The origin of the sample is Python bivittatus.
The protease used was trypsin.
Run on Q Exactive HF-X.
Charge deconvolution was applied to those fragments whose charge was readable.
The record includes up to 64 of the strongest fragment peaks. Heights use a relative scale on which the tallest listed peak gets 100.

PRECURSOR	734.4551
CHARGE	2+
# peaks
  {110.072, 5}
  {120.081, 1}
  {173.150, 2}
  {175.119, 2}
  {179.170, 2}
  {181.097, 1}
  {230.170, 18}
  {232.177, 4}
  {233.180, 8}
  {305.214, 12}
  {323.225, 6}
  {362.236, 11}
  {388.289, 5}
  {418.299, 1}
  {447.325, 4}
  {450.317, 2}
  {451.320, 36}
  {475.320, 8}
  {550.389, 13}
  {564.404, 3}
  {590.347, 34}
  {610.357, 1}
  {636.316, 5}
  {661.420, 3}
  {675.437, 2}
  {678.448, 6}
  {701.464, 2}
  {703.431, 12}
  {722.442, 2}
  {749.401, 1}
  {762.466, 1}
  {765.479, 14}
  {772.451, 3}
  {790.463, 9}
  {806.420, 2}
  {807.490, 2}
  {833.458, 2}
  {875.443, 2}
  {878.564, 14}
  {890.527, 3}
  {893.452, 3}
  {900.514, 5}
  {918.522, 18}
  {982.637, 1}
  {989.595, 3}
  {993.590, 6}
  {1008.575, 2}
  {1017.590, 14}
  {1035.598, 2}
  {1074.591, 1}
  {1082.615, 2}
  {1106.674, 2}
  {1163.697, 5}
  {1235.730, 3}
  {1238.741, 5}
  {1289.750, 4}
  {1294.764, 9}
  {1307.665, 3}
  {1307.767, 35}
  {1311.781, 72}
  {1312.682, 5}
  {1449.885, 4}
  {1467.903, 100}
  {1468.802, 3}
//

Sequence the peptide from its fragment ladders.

The uncharged mass of the precursor at m/z 734.4551 (2+) is 1466.896 Da.

y ions in order from the C-terminus, measured from water plus a proton (19.018):
y1 451.320: +432.302 = K(+304.21)
y2 550.389: +99.069 = V
y3 678.448: +128.059 = Q
y4 765.479: +87.031 = S
y5 878.564: +113.085 = L/I
y6 993.590: +115.026 = D
y7 1106.674: +113.084 = L/I
From the last y ion to the whole peptide (MH+): 361.23 = G with the terminal +304.21

b series read N-terminus first; origin at a proton (1.007):
b1 362.236: +361.229 = G with the terminal +304.21
b2 475.320: +113.084 = L/I
b3 590.347: +115.027 = D
b4 703.431: +113.084 = L/I
b5 790.463: +87.032 = S
b6 918.522: +128.059 = Q
b7 1017.590: +99.068 = V
Mass difference, last b ion to MH+ minus H2O: 432.30 = K(+304.21)

So the match is [TMTpro]-GIDLSQVK[TMTpro], and its mass works out to 1466.895 Da. The masses do not tell L from I, so that choice is not read from the ladders.

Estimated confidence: 99%
Matched peaks:
305.214 whole tag
362.236 b1
447.325 a2
451.320 y1
475.320 b2
550.389 y2
590.347 b3
661.420 y3-NH3
675.437 a4
678.448 y3
703.431 b4
762.466 a5
765.479 y4
772.451 b5-H2O
790.463 b5
878.564 y5
890.527 a6
900.514 b6-H2O
918.522 b6
989.595 a7
993.590 y6
1017.590 b7
1106.674 y7
1467.903 parent